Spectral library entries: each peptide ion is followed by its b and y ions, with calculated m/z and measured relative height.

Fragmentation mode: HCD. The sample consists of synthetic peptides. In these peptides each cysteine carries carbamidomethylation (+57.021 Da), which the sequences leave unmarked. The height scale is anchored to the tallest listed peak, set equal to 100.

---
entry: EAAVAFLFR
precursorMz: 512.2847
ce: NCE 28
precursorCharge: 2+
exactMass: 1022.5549
mz_values: [653.377, 582.340, 752.445, 823.482, 272.124, 435.271, 201.087, 322.187, 371.193, 175.119, 376.726, 442.230, 894.520]
intensity_values: [100, 44, 22, 22, 17, 16, 11, 8, 4, 3, 3, 1, 1]
label: ["y5+", "y4+", "y6+", "y7+", "b3+", "y3+", "b2+", "y2+", "b4+", "y1+", "y6++", "b5+", "y8+"]

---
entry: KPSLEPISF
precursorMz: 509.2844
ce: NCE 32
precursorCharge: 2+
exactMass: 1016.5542
mz_values: [166.086, 253.118, 765.451, 555.314, 652.366, 852.483, 426.271, 226.155, 326.687, 313.187, 426.745, 463.255]
intensity_values: [100, 91, 73, 67, 28, 24, 8, 7, 4, 3, 3, 3]
label: ["y1+", "y2+", "b7+", "b5+", "b6+", "b8+", "b4+", "b2+", "b6++", "b3+", "b8++", "y4+"]

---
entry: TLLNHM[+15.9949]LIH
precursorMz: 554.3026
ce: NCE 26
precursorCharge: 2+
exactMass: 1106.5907
mz_values: [156.077, 447.237, 952.528, 215.139, 893.466, 780.382, 839.444, 666.339, 503.779, 529.280, 269.161, 390.695, 328.223, 726.360, 579.325, 382.245, 442.266, 333.673]
intensity_values: [100, 39, 37, 28, 26, 18, 15, 13, 10, 8, 7, 7, 5, 5, 4, 3, 3, 2]
label: ["y1+", "y7++", "b8+", "b2+", "y7+", "y6+", "b7+", "y5+", "y8++", "y4+", "y2+", "y6++", "b3+", "b6+", "b5+", "y3+", "b4+", "y5++"]

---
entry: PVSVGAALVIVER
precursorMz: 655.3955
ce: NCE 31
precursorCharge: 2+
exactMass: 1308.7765
mz_values: [1113.663, 927.562, 197.128, 284.160, 1026.631, 799.504, 615.382, 728.466, 870.541, 1212.731, 516.314, 175.119, 383.229, 304.162]
intensity_values: [100, 70, 41, 29, 21, 17, 13, 12, 11, 11, 10, 8, 4, 3]
label: ["y11+", "y9+", "b2+", "b3+", "y10+", "y7+", "y5+", "y6+", "y8+", "y12+", "y4+", "y1+", "b4+", "y2+"]

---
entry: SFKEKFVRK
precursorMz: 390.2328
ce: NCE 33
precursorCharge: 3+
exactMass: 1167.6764
mz_values: [549.351, 806.488, 677.446, 467.795, 402.282, 403.748, 541.329, 147.113, 303.214, 275.179, 492.245, 339.227, 620.340]
intensity_values: [100, 85, 57, 52, 51, 30, 23, 22, 15, 10, 8, 7, 3]
label: ["y4+", "y6+", "y5+", "y7++", "y3+", "y6++", "y8++", "y1+", "y2+", "y4++", "b4+", "y5++", "b5+"]

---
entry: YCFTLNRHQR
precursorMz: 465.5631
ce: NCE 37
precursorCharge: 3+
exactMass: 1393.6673
mz_values: [536.294, 616.309, 175.119, 462.760, 440.236, 412.236, 303.178, 324.101, 355.694, 298.672, 710.380, 924.512, 596.338]
intensity_values: [100, 95, 75, 43, 27, 15, 14, 8, 6, 4, 3, 2, 1]
label: ["y8++", "y9++", "y1+", "y7++", "y3+", "y6++", "y2+", "b2+", "y5++", "y4++", "y5+", "y7+", "y4+"]

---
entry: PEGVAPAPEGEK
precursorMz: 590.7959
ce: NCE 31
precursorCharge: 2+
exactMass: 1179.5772
mz_values: [727.362, 798.399, 954.489, 227.103, 383.193, 284.124, 559.272, 454.230, 1083.532, 147.113, 333.177, 542.269, 897.468, 630.309, 622.320, 364.185, 551.282, 276.155]
intensity_values: [100, 75, 60, 50, 40, 37, 36, 25, 20, 14, 9, 8, 7, 6, 5, 4, 3, 2]
label: ["y7+", "y8+", "y10+", "b2+", "b4+", "b3+", "y5+", "b5+", "y11+", "y1+", "y3+", "y11++", "y9+", "y6+", "b7+", "y7++", "b6+", "y2+"]

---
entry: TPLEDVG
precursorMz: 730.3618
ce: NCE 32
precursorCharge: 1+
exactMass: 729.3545
mz_values: [556.261, 312.192, 441.234, 199.108, 655.330, 629.314, 175.108, 419.177]
intensity_values: [100, 63, 55, 40, 20, 19, 7, 5]
label: ["b5+", "b3+", "b4+", "b2+", "b6+", "y6+", "y2+", "y4+"]

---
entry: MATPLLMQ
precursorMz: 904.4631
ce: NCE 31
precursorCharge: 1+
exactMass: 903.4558
mz_values: [601.338, 147.076, 514.269, 278.117, 627.353, 304.133, 391.201, 702.385, 203.085]
intensity_values: [100, 42, 40, 33, 29, 20, 15, 10, 9]
label: ["y5+", "y1+", "b5+", "y2+", "b6+", "b3+", "y3+", "y6+", "b2+"]